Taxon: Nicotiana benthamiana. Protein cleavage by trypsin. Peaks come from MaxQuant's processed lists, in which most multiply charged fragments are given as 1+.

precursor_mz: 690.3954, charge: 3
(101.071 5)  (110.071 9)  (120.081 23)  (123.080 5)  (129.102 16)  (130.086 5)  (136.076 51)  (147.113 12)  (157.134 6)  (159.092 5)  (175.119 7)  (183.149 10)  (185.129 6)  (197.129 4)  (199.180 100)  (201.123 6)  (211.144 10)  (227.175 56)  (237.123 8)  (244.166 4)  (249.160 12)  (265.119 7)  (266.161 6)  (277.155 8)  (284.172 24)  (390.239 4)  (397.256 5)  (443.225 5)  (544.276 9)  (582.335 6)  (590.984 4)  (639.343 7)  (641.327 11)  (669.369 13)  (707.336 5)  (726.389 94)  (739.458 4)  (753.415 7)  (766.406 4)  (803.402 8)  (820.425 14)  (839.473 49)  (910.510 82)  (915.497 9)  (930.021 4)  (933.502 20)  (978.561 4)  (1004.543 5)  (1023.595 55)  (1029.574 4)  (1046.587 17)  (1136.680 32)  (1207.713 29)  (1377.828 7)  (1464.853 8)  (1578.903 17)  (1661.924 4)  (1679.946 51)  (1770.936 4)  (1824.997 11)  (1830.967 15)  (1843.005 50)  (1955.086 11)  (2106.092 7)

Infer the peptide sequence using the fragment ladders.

The precursor at m/z 690.3954 with charge 3+ has a neutral mass of 2068.164 Da.

y series from the C-terminal end, starting value H2O + H+ (19.018):
y1 147.113: +128.095 = K
y2 284.172: +137.059 = H
y? 726.389: +442.217 = an unresolved gap
y? 839.473: +113.084 = L/I
y? 910.510: +71.037 = A
y? 1023.595: +113.085 = L/I
y? 1136.680: +113.085 = L/I
y? 1207.713: +71.033 = A
y? 1377.828: +170.115 = a gap that could be A + V, or G + L/I
y? 1464.853: +87.025 = S
y? 1578.903: +114.050 = N
y? 1679.946: +101.043 = T
y? 1843.005: +163.059 = Y
What remains between the final y ion and the whole peptide (MH+)? 226.17 = perhaps L/I + L/I

The b ladder begins at 1.007 (a proton) and is read from the N-terminus:
b2 227.175: +226.168 = perhaps L/I + L/I
b3 390.239: +163.064 = Y
b? 933.502: +543.263 = an unresolved gap
b? 1046.587: +113.085 = L/I

These singly charged ions give only part of the sequence: [226.168]YTNS[170.115]ALLAL[442.217]HK. Each L may be isoleucine.

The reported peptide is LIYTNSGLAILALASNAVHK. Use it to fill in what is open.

LI accounts for the 226.168 gap (calc. 226.168).
GL accounts for the 170.115 gap (calc. 170.106).
ASNAV accounts for the 442.217 gap (calc. 442.218).
The whole peptide comes to 2068.168 Da, against 2068.164 measured.

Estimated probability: 0.99
Fragment ions:
110.071 imm. H
129.102 y1-H2O
130.086 y1-NH3
136.076 imm. Y
147.113 y1
157.134 internal-LA-CO
185.129 internal-LA
199.180 a2
227.175 b2
237.123 internal-YT-CO
249.160 internal-IY-CO
265.119 internal-YT
266.161 y2-H2O
277.155 internal-IY
284.172 y2
390.239 b3
726.389 y7
839.473 y8
910.510 y9
915.497 b9-H2O
933.502 b9
1023.595 y10
1046.587 b10
1136.680 y11
1207.713 y12
1377.828 y14
1464.853 y15
1578.903 y16
1661.924 y17-H2O
1679.946 y17
1824.997 y18-H2O
1843.005 y18